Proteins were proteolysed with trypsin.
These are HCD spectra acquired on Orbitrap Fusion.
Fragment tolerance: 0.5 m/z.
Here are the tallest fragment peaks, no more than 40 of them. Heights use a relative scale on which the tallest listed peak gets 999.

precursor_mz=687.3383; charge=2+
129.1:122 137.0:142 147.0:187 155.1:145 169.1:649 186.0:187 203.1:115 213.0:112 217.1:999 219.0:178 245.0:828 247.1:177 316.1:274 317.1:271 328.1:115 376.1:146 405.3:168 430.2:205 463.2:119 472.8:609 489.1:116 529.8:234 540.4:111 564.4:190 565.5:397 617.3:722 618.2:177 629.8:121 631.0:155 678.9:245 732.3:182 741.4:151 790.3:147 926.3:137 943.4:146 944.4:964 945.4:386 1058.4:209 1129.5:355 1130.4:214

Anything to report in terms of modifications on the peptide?
Yes. On the peptide: a heavy SILAC label on K11 and a heavy SILAC label on K12.

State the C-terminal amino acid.
It is lysine (K).

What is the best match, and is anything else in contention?
LMANPDDPDNK(+8)K(+8) (near certain, 99%)

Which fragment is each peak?
155.1	y1
405.3	y3
617.3	y5
732.3	y6
944.4	y8
472.8	y8²⁺
1058.4	y9
529.8	y9²⁺
1129.5	y10
565.5	y10²⁺
631.0	y11²⁺
245.0	b2
316.1	b3
430.2	b4
137.0	y1-H2O
926.3	y8-H2O
217.1	a2
618.2	y5+i
945.4	y8+i
1130.4	y10+i

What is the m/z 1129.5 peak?
The ion y10 gives the peak at m/z 1129.5; it corresponds to the last 10 residues (ANPDDPDNKK), charge 1+.

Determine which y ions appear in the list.
y1, y3, y5, y6, y8, y9, y10 and y11.

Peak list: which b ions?
b2, b3 and b4.